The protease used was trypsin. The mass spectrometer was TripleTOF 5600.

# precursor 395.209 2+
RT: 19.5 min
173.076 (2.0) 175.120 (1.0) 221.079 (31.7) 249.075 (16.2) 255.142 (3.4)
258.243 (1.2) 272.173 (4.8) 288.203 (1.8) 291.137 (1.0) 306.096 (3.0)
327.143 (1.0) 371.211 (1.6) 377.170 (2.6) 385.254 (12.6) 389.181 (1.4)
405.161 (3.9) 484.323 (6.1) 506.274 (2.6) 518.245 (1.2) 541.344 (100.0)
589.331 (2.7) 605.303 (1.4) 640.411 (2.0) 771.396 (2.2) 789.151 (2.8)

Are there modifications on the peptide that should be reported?
Yes. Mods: methylthio (MMTS) blocking on C1.

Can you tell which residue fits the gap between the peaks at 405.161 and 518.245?
The spacing of 113.084 matches leucine or isoleucine (L/I), whose residue mass is 113.084.

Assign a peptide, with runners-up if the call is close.
#1 C(+45.99)VGVIPR (confidence 99%)

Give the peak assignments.
175.120  y1
221.079  a2
249.075  b2
255.142  y2-NH3
272.173  y2
306.096  b3
377.170  a4
385.254  y3
405.161  b4
484.323  y4
518.245  b5
541.344  y5
640.411  y6

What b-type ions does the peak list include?
b2, b3, b4 and b5.

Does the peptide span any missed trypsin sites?
Zero missed sites.